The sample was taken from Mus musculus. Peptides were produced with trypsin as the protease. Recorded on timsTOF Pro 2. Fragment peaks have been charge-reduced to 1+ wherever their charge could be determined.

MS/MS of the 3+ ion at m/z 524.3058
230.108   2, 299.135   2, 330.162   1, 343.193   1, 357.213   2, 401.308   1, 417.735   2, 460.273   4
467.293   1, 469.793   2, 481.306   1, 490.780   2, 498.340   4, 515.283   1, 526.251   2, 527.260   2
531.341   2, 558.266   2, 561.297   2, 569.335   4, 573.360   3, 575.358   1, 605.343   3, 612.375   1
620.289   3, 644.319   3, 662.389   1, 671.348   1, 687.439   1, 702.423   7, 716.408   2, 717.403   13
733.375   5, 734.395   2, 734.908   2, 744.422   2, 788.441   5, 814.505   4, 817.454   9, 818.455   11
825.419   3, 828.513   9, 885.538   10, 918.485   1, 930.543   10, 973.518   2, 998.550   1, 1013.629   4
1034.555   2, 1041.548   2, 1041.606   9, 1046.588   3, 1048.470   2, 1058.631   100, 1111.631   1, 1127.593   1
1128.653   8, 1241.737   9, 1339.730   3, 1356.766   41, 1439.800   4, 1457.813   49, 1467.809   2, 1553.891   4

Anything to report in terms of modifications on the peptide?
No.

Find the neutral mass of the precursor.
Evaluating 3 × (m/z − 1.00728) gives 1569.896 Da.

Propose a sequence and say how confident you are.
LTDLDKAQLLEIAK, probability 0.99

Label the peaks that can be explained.
* 330.16 = b3
* 357.21 = internal-LDK
* 460.27 = y4
* 490.78 = b9-H2O++
* 558.27 = b5
* 573.36 = y5
* 612.38 = y11-H2O++
* 814.51 = y7
* 885.54 = y8
* 998.55 = b9
* 1013.63 = y9
* 1111.63 = b10
* 1128.65 = y10
* 1241.74 = y11
* 1339.73 = y12-NH3
* 1356.77 = y12
* 1439.80 = y13-H2O
* 1457.81 = y13

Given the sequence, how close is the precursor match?
Using the theoretical m/z of 524.3065, one obtains an error of -1.4 ppm.